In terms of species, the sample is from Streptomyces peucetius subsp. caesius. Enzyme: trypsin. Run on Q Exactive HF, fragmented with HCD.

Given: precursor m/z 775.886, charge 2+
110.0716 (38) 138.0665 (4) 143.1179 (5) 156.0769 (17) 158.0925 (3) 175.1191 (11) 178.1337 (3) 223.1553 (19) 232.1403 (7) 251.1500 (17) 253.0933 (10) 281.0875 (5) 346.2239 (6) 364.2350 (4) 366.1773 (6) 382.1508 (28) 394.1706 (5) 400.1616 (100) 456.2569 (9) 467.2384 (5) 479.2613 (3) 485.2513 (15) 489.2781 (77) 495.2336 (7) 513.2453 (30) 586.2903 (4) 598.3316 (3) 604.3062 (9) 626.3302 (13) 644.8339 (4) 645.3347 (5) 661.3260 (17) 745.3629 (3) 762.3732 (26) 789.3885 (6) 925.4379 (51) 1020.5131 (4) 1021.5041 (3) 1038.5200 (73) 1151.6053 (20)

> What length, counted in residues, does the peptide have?
The peptide has 14 residues.

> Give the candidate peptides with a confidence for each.
FDHILYTGN(deam)GTVGR [confident]

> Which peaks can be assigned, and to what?
400.1616 [b3], 489.2781 [y5], 1038.5200 [y10], 925.4379 [y9], 110.0716 [immonium H], 513.2453 [b4], 382.1508 [b3-18], 762.3732 [y8], 1151.6053 [y11], 223.1553 [internal HI-28], 661.3260 [y7], 251.1500 [internal HI], 485.2513 [a4], 626.3302 [b5], 175.1191 [y1], 253.0933 [internal DH], 604.3062 [y6], 232.1403 [y2], 495.2336 [b4-18], 789.3885 [b6], 366.1773 [internal DHI], 645.3347 [y12^2 13C], 644.8339 [y12^2], 586.2903 [y6-18], 1020.5131 [y10-18], 364.2350 [internal HIL], 479.2613 [internal DHIL], 598.3316 [a5], 158.0925 [y1-17], 1021.5041 [y10-17]